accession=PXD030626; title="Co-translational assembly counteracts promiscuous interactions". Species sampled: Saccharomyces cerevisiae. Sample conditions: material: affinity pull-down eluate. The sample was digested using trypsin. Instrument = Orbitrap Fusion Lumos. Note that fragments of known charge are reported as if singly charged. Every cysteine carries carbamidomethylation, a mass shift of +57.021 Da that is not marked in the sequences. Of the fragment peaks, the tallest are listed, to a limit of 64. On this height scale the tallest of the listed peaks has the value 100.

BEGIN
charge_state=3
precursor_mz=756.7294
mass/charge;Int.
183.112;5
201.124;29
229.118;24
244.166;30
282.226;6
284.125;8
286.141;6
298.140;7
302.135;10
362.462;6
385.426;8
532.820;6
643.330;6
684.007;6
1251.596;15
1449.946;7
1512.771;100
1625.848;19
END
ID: EVIDSVIPEWFQHLMSIPK
Estimated confidence: about even, 60%
Assigned peaks:
1512.771 y12
244.166 y2
201.124 a2
229.118 b2
1625.848 y13
302.135 internal-DSV
284.125 internal-DSV-H2O
643.330 b6